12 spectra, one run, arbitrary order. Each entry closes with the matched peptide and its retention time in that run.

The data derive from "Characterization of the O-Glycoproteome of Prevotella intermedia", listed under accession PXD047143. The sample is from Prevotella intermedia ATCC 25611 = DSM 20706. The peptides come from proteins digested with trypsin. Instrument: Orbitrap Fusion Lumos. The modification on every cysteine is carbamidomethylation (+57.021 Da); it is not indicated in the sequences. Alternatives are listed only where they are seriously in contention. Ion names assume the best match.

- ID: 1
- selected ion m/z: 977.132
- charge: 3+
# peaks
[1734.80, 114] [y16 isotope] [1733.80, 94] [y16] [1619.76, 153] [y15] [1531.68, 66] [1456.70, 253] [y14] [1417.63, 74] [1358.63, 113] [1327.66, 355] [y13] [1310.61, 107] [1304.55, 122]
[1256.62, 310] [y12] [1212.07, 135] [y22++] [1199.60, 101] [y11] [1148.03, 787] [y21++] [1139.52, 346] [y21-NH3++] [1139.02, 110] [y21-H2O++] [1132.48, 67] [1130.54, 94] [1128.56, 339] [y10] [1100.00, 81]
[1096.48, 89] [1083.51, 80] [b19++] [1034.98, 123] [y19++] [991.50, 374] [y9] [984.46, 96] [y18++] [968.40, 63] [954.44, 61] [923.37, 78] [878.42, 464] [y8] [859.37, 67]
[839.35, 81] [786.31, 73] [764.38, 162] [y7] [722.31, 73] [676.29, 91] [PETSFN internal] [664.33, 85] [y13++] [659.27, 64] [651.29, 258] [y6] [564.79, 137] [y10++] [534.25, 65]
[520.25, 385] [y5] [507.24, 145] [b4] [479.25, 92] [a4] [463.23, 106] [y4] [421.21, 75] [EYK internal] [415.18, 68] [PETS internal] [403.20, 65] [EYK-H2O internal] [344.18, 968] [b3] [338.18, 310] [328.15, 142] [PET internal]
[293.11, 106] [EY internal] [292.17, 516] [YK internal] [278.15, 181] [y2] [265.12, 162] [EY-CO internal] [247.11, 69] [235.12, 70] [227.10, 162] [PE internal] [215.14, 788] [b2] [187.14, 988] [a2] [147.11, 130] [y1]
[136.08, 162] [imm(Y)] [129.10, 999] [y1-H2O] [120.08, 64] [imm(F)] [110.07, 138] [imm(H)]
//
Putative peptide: TIEYKPETSFNYEAGAHLNLMGGQMK
Posterior probability: 99%
tR = 40.9 min

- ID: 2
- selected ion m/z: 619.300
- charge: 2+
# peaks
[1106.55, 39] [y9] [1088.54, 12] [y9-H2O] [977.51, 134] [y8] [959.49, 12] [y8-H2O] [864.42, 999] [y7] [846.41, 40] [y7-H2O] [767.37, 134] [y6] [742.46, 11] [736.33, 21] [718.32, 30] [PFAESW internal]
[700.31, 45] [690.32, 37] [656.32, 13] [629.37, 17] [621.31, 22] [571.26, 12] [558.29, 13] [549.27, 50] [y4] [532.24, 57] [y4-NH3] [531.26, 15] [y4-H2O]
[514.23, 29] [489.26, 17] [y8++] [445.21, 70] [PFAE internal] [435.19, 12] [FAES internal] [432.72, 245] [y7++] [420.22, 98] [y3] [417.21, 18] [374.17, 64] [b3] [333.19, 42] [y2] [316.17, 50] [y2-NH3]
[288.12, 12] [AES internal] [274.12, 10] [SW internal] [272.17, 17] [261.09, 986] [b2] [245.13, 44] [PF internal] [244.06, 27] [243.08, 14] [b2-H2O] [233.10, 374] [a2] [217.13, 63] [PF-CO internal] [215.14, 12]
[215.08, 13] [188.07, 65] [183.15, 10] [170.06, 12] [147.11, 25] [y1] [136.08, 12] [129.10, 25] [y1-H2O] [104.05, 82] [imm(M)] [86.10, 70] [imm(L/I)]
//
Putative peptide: MEIPFAESWK
Posterior probability: 99%
tR = 47.3 min

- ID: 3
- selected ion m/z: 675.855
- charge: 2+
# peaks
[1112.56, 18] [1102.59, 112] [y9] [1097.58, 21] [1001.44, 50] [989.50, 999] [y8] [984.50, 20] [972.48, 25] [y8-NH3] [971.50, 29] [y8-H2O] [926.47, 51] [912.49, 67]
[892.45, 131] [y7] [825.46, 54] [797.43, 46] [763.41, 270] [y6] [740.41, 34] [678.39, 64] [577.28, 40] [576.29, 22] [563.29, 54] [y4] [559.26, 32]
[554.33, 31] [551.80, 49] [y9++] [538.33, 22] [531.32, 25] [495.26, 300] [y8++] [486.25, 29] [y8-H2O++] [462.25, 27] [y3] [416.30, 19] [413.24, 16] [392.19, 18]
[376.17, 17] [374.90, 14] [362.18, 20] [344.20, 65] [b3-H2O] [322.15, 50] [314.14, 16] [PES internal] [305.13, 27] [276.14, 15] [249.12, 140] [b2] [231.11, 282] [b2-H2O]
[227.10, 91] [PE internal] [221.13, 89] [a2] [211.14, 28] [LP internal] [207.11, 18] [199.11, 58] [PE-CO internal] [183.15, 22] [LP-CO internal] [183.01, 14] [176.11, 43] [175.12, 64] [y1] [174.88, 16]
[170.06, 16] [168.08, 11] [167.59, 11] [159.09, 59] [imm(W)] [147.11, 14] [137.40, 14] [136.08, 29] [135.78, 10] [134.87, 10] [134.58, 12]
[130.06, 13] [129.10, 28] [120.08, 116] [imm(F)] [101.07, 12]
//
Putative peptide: FTLPESLTTWR
Posterior probability: 99%
tR = 48.7 min

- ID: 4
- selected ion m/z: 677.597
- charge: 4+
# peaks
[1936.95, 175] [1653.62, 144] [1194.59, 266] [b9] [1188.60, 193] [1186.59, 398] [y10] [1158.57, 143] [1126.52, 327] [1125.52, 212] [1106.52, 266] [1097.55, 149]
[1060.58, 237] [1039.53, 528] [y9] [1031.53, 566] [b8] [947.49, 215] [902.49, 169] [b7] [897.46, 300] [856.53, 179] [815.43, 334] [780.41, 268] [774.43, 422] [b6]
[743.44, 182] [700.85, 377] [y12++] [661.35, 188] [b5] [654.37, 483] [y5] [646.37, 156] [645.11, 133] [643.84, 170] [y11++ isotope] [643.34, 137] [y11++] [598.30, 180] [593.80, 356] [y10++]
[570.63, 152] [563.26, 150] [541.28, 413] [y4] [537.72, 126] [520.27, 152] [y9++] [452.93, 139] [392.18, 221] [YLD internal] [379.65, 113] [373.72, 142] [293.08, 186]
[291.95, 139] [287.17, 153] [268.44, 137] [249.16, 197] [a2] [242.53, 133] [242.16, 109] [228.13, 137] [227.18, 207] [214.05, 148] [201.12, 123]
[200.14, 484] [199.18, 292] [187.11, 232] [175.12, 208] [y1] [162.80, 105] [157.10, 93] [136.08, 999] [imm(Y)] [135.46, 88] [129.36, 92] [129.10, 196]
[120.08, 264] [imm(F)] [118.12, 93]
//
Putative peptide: YLRPMIQEYLDVFGDNVITHQR
Posterior probability: 99%
tR = 50.2 min

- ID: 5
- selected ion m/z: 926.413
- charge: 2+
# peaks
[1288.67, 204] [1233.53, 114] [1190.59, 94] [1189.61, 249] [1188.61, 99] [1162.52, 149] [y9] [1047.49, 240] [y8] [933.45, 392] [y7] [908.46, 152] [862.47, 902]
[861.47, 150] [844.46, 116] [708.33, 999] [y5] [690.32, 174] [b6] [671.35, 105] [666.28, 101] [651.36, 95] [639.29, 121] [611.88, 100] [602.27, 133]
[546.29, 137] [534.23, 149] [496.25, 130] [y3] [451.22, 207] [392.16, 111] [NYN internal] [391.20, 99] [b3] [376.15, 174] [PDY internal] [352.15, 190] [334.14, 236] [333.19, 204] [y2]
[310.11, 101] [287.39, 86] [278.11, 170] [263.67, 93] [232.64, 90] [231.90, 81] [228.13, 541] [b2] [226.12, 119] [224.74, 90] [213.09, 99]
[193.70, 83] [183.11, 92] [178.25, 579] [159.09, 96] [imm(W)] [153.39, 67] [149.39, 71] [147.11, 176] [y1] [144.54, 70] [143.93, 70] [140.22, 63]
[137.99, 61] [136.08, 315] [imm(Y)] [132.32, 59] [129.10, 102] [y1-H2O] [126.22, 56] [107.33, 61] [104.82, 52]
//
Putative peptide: LNYNNADNPQPDYWK
Posterior probability: 99%
tR = 35.6 min

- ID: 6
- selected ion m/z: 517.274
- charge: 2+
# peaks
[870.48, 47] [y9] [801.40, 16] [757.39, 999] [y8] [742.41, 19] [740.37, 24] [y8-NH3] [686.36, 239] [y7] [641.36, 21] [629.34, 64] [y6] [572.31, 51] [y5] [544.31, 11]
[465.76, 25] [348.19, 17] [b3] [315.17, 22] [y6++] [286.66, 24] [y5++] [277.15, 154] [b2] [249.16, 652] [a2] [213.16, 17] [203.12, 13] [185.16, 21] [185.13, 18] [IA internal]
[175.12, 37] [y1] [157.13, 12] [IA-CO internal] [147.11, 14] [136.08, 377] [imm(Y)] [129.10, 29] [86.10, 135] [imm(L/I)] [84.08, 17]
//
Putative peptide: YIAGGPNSVR
Posterior probability: 99%
tR = 24.3 min

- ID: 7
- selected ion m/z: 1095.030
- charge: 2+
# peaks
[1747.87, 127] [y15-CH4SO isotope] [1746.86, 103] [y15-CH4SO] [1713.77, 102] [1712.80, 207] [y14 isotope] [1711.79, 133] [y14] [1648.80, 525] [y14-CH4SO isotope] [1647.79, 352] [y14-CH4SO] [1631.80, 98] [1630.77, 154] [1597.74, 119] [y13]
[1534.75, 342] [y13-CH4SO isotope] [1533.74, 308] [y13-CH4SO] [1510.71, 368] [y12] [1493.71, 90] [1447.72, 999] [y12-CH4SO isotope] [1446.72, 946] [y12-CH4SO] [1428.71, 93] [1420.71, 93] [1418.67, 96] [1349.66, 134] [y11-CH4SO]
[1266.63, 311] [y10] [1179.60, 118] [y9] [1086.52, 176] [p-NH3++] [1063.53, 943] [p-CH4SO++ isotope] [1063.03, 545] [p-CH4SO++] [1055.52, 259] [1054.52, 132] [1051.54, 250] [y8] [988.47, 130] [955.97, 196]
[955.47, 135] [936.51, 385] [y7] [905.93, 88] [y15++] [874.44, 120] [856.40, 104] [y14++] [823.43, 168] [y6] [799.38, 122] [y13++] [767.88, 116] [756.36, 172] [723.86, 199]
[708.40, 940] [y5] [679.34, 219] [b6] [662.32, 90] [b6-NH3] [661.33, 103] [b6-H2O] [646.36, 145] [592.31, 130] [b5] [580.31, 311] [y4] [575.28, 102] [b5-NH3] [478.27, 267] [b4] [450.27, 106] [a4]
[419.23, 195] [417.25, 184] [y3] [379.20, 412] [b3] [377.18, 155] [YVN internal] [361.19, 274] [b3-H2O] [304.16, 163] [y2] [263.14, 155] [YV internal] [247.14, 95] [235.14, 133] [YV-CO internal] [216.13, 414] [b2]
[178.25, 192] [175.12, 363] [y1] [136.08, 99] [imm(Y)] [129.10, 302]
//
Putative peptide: SKYVNSPM(ox)SQDIDKYIER
Posterior probability: 99%
tR = 31.4 min

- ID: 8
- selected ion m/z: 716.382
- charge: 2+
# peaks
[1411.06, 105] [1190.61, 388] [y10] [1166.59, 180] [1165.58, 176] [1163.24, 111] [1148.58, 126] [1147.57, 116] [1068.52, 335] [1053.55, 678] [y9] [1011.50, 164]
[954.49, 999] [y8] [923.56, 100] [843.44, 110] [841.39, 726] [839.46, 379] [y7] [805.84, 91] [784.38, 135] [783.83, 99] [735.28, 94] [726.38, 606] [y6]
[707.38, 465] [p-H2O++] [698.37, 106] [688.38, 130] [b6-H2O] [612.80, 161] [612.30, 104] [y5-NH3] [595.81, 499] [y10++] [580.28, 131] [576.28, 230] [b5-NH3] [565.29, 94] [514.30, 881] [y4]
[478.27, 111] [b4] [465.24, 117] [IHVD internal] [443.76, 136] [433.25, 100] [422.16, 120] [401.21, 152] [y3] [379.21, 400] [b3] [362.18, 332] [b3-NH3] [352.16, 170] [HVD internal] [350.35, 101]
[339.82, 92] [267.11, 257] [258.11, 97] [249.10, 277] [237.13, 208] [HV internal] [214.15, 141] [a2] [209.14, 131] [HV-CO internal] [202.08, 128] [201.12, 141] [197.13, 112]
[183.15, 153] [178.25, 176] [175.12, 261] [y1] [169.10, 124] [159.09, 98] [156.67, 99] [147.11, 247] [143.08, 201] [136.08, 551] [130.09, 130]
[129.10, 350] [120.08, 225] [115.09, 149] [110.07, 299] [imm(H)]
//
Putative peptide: QIHVDLPDLPER
Posterior probability: 99%
tR = 39.4 min

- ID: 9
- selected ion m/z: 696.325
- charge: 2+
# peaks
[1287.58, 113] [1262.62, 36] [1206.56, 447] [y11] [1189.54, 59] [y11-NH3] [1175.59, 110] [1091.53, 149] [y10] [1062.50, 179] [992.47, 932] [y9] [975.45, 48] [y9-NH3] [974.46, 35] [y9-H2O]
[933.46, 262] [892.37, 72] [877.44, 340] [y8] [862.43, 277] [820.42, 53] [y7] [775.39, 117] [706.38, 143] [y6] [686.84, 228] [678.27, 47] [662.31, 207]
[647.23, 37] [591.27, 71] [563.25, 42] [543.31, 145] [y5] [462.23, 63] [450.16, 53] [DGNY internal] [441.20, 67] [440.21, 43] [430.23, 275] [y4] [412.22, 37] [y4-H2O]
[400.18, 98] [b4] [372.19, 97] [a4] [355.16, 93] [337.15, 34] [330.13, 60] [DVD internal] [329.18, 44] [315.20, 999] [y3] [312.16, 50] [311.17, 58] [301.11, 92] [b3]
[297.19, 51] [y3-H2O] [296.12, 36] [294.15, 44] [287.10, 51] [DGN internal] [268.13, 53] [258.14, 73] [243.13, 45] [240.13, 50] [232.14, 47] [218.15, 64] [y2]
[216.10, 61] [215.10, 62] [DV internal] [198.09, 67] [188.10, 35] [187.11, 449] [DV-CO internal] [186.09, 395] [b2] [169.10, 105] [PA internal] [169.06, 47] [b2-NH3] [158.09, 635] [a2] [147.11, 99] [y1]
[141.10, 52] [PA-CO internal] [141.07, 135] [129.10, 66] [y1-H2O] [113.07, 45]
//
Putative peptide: NADVDGNYLDPAK
Posterior probability: 99%
Probably mixed in: QSLEASLAETEGR (2+, m/z 695.84): b2 216.10, y2 232.14, b3 329.18, y4 462.23, y5 591.27, y6 662.31, y7 775.39, y8 862.43, y9 933.46, y10 1062.50, y11 1175.59, y12 1262.62
tR = 34.0 min

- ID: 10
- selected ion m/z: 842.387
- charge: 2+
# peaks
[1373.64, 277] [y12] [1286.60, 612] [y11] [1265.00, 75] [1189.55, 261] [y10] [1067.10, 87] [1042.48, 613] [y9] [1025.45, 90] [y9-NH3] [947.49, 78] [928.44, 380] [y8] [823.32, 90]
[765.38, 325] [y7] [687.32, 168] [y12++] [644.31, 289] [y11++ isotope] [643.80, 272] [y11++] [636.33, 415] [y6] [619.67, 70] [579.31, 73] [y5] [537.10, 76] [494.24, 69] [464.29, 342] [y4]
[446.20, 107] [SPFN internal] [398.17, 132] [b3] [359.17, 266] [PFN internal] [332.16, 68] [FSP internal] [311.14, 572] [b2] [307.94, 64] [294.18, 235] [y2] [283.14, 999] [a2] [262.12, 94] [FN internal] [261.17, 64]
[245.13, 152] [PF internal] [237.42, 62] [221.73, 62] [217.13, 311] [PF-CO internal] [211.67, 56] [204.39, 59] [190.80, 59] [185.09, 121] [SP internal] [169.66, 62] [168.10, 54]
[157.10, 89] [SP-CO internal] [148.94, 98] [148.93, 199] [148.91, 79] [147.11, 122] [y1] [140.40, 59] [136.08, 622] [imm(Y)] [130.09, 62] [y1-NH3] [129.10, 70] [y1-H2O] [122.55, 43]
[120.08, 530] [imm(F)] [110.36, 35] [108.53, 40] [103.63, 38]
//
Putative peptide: YFSPFNYEGDGLFK
Posterior probability: 99%
tR = 51.0 min

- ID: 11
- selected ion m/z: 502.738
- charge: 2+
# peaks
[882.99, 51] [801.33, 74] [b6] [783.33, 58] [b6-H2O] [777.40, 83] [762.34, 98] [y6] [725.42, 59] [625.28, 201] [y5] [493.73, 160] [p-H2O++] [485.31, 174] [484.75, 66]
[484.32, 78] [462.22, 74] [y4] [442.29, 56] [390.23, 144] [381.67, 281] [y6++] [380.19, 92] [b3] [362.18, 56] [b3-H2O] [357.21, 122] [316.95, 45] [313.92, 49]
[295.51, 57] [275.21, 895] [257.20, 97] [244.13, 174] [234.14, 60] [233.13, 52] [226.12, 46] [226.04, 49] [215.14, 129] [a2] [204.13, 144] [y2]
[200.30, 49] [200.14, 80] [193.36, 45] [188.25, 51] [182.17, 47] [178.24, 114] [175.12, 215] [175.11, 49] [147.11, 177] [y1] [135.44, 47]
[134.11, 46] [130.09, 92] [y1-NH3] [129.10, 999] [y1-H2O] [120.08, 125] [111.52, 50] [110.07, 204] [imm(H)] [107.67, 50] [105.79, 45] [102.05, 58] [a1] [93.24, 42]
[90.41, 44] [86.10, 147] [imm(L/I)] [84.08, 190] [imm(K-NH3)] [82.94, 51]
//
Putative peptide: ELHYEEGK
Posterior probability: 99%
tR = 20.2 min

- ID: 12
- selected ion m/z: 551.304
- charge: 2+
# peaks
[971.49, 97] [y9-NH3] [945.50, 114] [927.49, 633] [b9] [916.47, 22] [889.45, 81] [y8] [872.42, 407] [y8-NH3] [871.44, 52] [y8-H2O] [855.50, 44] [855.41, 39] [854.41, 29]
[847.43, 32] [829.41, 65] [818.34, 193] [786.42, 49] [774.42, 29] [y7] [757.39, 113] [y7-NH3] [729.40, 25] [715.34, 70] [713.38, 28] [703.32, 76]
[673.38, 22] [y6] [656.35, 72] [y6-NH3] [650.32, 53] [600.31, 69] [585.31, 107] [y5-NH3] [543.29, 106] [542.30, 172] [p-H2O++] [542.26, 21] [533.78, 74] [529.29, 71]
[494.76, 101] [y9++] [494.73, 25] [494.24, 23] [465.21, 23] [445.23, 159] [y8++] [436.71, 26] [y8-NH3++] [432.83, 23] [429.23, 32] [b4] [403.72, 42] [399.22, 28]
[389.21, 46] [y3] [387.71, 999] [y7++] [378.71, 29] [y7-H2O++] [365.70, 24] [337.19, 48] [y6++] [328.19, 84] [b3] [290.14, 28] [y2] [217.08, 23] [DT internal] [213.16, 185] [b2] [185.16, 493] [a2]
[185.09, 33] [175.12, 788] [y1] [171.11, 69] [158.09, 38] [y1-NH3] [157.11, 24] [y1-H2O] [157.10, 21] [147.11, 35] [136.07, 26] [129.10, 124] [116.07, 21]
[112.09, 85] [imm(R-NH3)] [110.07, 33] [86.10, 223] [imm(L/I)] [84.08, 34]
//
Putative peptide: LVDTAGRVDR
Posterior probability: 99%
tR = 21.5 min